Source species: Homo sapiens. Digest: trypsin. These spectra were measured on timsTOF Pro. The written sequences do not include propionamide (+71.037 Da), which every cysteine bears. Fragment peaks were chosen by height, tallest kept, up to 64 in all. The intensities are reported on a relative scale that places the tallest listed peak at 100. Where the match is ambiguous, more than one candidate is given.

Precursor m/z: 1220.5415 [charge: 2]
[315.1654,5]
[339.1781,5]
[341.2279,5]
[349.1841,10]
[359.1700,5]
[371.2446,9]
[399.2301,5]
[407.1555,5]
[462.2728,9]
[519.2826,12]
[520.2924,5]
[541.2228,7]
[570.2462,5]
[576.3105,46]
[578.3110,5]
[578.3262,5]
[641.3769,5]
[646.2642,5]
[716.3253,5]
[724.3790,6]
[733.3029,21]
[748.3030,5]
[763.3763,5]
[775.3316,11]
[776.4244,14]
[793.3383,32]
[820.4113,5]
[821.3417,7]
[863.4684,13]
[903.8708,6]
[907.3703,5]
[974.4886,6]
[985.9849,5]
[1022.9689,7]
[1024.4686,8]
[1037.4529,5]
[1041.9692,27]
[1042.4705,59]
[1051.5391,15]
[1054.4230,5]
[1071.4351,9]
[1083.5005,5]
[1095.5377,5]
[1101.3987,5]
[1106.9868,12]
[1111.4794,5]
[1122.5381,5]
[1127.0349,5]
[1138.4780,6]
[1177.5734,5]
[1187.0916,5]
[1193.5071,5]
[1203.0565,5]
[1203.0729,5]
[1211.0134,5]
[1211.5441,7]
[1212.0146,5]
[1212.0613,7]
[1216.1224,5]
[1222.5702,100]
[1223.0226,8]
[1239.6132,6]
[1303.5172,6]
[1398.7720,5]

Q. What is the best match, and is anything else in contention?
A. DLEPDYSSYMTSSTSSIGGISSR (confidence 0.99)

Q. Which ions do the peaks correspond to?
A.
ion	m/z
y13-NH3	1222.5702
y20^2 13C	1042.4705
y6	576.3105
y20^2	1041.9692
b6	733.3029
y11	1051.5391
y8	776.4244
y9	863.4684
y5	519.2826
y3	349.1841
y4	462.2728
p-H2O^2	1211.5441
y13	1239.6132
p-NH3^2	1212.0146
int. SIGG	315.1654
b8	907.3703
b5	570.2462

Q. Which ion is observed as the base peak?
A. m/z 1222.5702 is labelled y13-NH3, which refers to the last 13 residues (TSSTSSIGGISSR), charge 1+ after loss of ammonia.